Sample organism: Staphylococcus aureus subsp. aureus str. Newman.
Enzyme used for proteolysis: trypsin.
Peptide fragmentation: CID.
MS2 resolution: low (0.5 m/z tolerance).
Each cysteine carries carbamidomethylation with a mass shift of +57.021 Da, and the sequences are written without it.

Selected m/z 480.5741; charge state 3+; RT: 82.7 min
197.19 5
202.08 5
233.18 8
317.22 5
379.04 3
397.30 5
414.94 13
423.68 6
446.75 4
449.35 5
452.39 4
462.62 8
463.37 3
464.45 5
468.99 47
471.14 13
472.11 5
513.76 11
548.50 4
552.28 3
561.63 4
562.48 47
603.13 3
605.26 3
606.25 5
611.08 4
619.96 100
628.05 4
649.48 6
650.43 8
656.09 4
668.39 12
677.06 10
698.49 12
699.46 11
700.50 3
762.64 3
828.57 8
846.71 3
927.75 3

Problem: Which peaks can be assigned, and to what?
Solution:
y4: 552.28
y6: 828.57
y6^2: 414.94
y7: 927.75
y7^2: 464.45
y8^2: 513.76
y9^2: 562.48
y10^2: 619.96
y11^2: 677.06
b2: 202.08
b3: 317.22
b4-17: 397.30

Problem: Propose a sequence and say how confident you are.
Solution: SNDPVVYLEHMK[Label:13C(6)15N(2)]
Certainty: almost certain, 99%

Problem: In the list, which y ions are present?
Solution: y4, y6, y7, y8, y9, y10 and y11.

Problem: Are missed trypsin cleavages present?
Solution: It has none.

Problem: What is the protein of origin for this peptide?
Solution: Pyruvate dehydrogenase E1 component subunit beta (pdhB, P0A0A3), residues 164 to 175; the same sequence is also encoded elsewhere (other genes: 2).